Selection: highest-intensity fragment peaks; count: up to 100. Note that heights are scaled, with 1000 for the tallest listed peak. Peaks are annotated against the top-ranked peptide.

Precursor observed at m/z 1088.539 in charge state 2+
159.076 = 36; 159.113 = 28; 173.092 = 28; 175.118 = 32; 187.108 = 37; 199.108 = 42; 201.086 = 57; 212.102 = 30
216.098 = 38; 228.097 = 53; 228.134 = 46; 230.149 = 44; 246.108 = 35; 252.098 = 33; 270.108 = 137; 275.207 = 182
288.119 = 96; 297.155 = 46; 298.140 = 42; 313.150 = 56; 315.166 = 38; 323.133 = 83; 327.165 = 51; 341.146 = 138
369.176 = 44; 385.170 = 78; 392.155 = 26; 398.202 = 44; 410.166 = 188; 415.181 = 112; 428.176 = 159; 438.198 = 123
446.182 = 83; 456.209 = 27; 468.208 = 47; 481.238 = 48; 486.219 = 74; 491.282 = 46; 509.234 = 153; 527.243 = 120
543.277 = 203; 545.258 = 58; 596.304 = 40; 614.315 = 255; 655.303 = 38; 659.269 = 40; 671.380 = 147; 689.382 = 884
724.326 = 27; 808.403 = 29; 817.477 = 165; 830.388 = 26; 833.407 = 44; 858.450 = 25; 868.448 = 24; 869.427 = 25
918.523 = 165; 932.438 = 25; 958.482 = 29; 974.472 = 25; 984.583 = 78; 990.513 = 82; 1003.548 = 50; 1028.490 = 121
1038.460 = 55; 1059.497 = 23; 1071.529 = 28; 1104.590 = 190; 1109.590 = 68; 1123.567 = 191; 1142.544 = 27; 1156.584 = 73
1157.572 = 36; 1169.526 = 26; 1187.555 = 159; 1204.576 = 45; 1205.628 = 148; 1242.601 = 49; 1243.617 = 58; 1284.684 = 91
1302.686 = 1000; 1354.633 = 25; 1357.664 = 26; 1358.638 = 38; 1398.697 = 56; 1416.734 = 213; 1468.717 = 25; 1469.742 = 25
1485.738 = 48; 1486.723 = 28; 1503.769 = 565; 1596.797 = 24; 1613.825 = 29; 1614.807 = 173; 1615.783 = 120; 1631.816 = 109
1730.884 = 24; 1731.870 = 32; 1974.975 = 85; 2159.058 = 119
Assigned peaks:
275.207  y2 +KK
491.282  y4 +TD
689.382  y6 +PT
817.477  y7 +K
918.523  y8 +T
1104.590  y10 +GE
1205.628  y11 +T
1302.686  y12 +P
1416.734  y13 +N
1503.769  y14 +S
1631.816  y15 +Q
1730.884  y16 +V
201.086  b2 +EA
288.119  b3 +S
446.182  b5 +AS
545.258  b6 +V
671.380  y6-H2O
1284.684  y12-H2O
1485.738  y14-H2O
1486.723  y14-NH3
1613.825  y15-H2O
1614.807  y15-NH3
270.108  b3-H2O
341.146  b4-H2O
428.176  b5-H2O
527.243  b6-H2O
655.303  b7-H2O
173.092  a2
159.076  internal-AS
159.113  internal-SV-CO
187.108  internal-SV
199.108  internal-PT
212.102  internal-NP
216.098  internal-QS
228.097  internal-SAS-H2O
228.134  internal-VQ
230.149  internal-TK
246.108  internal-SAS
297.155  internal-SVQ-H2O
313.150  internal-NPT
315.166  internal-SVQ
385.170  internal-PTGE
415.181  internal-PTTD
486.219  internal-PTGET
543.277  internal-PTTDK
614.315  internal-PTGETK
Call: EASASVQSNPTGETKPTTDKK
Estimated probability: 99%
Other possibilities: none close
PTMs: none
Formula: C89H150N26O37
Calculated mass: 2175.0655 Da
Intensity explained: 68%
Bonds covered: 14 of 20
Organism: Schistosoma mansoni
Measured neutral mass: 2175.063 Da

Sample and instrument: The analysed material came from Schistosoma mansoni. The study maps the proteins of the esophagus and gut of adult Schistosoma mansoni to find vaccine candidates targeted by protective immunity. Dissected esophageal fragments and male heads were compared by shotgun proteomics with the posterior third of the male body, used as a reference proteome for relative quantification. Sample conditions: material: male head; time: adult, 45 days after mouse infection; sex: male. The digesting enzyme was trypsin.